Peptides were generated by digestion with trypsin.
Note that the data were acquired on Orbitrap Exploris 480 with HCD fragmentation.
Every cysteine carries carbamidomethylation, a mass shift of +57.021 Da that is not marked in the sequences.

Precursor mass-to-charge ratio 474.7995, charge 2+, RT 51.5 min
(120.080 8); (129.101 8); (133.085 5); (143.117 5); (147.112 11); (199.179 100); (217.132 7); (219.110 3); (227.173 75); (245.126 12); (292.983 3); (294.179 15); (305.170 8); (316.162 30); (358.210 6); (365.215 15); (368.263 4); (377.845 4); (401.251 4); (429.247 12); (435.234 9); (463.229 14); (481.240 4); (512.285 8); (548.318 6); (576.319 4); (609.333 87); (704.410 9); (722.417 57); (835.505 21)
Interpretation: ILLPFAFK (99%)
Formula: C50H77N9O9
Calculated monoisotopic mass: 947.5844 Da
Mass error: +0.0 ppm
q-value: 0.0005
Neutral mass: 947.584 Da
Peak annotations:
| m/z | ion |
|---|---|
| 199.18 | a2 |
| 609.33 | y5 |
| 227.17 | b2 |
| 722.42 | y6 |
| 316.16 | int. PFA |
| 835.51 | y7 |
| 294.18 | y2 |
| 365.22 | y3 |
| 463.23 | int. PFAF |
| 429.25 | int. LPFA |
| 245.13 | int. PF |
| 147.11 | y1 |
| 305.17 | y5(2+) |
| 120.08 | F immonium |
| 512.29 | y4 |
| 129.10 | y1-H2O |
| 217.13 | int. PF-CO |
| 358.21 | int. LPF |
| 219.11 | int. FA |